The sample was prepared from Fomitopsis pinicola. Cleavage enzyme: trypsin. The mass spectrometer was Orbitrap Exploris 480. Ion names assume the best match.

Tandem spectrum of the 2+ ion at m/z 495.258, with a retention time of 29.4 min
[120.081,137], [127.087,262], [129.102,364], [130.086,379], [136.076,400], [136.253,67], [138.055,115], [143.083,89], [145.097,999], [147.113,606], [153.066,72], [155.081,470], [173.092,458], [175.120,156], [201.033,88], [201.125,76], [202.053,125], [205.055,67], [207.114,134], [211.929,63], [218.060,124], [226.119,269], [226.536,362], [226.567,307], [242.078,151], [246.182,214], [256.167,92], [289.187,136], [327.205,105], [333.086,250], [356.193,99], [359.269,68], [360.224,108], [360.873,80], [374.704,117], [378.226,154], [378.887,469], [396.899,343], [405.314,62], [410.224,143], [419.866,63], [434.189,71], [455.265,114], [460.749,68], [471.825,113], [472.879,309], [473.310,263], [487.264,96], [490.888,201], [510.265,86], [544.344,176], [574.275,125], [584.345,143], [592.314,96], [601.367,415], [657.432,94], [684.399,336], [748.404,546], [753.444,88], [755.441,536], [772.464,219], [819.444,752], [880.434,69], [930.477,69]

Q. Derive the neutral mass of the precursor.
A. Neutral mass = 2 × (m/z − 1.00728) = 988.501 Da.

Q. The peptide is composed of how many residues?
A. 10 residues in total.

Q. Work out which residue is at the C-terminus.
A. K, that is, lysine.

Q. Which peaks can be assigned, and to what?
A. y1-H2O at 129.102; y1-NH3 at 130.086; y1 at 147.113; y2-NH3 at 201.125; b2 at 218.060; int. ALA at 256.167; y3 at 289.187; int. ALAA at 327.205; b3 at 333.086; y4 at 360.224; y5 at 473.310; y6 at 544.344; y7 at 657.432; y8 at 772.464

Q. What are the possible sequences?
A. GC(cam)DIALAAAK (99%)

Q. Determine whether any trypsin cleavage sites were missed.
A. No missed cleavages.